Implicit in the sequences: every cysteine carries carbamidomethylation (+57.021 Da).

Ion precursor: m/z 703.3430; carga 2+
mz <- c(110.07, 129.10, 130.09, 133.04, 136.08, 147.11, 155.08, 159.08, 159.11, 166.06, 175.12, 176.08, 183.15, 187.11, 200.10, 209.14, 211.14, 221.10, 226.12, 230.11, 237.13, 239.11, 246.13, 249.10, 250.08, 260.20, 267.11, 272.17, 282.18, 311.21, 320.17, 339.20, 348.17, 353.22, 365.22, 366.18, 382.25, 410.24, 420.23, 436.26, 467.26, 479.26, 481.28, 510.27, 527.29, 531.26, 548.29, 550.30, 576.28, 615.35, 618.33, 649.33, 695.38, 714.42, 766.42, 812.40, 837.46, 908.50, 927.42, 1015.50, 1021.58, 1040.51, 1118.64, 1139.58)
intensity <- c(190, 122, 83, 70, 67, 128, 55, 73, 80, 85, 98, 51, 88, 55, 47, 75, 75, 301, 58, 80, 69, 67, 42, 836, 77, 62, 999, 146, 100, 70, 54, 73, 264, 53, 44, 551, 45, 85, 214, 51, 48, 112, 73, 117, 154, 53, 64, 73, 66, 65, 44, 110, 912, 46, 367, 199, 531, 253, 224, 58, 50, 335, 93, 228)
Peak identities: 267.11 is b2, 249.10 is b2-18, 366.18 is b3, 1040.51 is y8, 348.17 is b3-18, 1139.58 is y9, 927.42 is y7, 420.23 is y3, 812.40 is y6, 110.07 is imm H, 147.11 is y1, 129.10 is y1-18, 479.26 is b4, 649.33 is y5, 130.09 is y1-17, 230.11 is int. TQ, 209.14 is int. HV-28, 133.04 is imm C(cam), 237.13 is int. HV, 136.08 is imm Y, 239.11 is a2, 576.28 is b5-18, 548.29 is y4, 260.20 is y2, 531.26 is y4-17
Assignment: EHVIDYTQCLK (0.99)
Precursor error: +0.5 ppm
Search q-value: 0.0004
Order taken from the database: E1-H2

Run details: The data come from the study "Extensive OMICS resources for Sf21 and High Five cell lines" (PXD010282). Species listed for the study: Spodoptera frugiperda and Trichoplusia ni. Conditions of this sample: strain: Sf21; material: cells; extract: tryptic peptides, high pH reversed-phase prefractionated; method: MaxQuant Andromeda peak list, HCD FTMS. The digestion used trypsin. Fragment m/z values are singly charged equivalents where a charge could be assigned, and as recorded otherwise.